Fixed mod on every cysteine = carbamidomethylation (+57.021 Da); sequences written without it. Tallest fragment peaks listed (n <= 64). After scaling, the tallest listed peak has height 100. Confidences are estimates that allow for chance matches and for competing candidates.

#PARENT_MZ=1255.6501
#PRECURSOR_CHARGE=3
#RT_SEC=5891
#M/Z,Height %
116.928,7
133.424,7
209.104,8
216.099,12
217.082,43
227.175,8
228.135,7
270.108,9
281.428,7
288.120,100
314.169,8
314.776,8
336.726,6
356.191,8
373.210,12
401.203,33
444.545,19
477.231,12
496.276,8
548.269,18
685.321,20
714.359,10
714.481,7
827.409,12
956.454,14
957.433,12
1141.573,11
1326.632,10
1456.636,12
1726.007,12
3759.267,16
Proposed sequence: SEALLEASQIIQNIASQTNLLAMNAAIEAAHAGESGK [strong, 90%]
Modifications: none
Formula: C159H266N46O57S
Error: +6.2 ppm
Cleavages seen: 8 of 36
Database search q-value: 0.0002
Source protein: Methyl-accepting chemotaxis protein (HMPREF9195_01046, A0AA87TF93)
Position in protein: 508-544
Residues the ladder does not order: S1-E2, L5-I27, G33-K37
Peaks accounted for: internal AH at 209.10; internal SQ at 216.10; b2 at 217.08; internal LL at 227.18; internal NI at 228.14; b3-H2O at 270.11; b3 at 288.12; internal EAL at 314.17; internal IQN at 356.19; a4 at 373.21; b4 at 401.20; y5 at 477.23; b5-H2O at 496.28; y6 at 548.27; y7 at 685.32; y9 at 827.41; y10 at 956.45

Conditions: The sample: material: cell pellet. Proteolytic enzyme: trypsin. Spectra from Q Exactive.